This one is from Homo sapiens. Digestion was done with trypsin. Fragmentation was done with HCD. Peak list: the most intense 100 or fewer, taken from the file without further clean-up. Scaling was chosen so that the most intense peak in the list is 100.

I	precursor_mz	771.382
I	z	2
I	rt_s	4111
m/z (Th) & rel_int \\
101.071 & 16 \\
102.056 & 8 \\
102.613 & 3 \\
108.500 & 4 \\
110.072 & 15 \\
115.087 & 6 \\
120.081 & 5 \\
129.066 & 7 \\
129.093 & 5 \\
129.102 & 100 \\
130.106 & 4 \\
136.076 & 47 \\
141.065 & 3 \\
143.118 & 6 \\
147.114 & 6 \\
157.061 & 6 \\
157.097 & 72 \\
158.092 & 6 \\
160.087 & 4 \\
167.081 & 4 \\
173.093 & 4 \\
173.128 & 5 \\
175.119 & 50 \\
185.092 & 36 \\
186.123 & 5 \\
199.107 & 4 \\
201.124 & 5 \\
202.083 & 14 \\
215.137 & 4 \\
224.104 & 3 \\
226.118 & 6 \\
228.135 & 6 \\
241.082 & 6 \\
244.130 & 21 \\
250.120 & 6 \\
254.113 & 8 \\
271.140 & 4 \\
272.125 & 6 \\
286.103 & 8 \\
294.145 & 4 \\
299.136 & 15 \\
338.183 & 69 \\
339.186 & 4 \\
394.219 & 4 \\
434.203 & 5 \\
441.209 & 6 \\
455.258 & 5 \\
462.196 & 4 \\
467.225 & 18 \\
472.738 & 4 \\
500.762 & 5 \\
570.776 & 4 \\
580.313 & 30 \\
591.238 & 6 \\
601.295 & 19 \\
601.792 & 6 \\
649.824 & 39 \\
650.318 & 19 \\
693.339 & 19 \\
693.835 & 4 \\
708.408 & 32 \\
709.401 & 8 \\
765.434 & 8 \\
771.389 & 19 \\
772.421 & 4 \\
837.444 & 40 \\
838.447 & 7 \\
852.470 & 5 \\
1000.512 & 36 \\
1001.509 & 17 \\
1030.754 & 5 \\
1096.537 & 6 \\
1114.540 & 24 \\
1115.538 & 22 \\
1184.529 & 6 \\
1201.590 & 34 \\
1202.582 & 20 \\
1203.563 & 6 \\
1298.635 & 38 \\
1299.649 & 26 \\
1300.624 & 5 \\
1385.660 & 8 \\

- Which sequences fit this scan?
  GVSPSNYEKLEYR - 99%

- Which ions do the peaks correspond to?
  imm(E) at 102.056; a2 at 129.102; a2+i at 130.106; imm(Y) at 136.076; b2 at 157.097; y1-17 at 158.092; int(SP-18) at 167.081; y1 at 175.119; int(SP) at 185.092; int(SN) at 202.083; b3-18 at 226.118; b3 at 244.130; int(SPS-18) at 254.113; int(SPS) at 272.125; int(PSN) at 299.136; y2 at 338.183; y2+i at 339.186; int(PSNY) at 462.196; y3 at 467.225; y7^2 at 500.762; y4 at 580.313; int(PSNYE) at 591.238; y9^2 at 601.295; y9^2+i at 601.792; y10^2 at 649.824; y11^2 at 693.339; y11^2+i at 693.835; y5 at 708.408; parent^2 at 771.389; y6 at 837.444; y6+i at 838.447; y7 at 1000.512; y7+i at 1001.509; y8-18 at 1096.537; y8 at 1114.540; y8+i at 1115.538; y9 at 1201.590; y10 at 1298.635; y10+i at 1299.649; y11 at 1385.660

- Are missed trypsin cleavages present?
  1 left uncut: after K9.

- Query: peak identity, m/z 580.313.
  The peak at m/z 580.313 is y4: the last 4 residues (LEYR), charge 1+.

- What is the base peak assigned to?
  Peak at m/z 129.102, assigned a2: the first 2 residues (GV), charge 1+, minus CO.

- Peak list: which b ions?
  b2 and b3.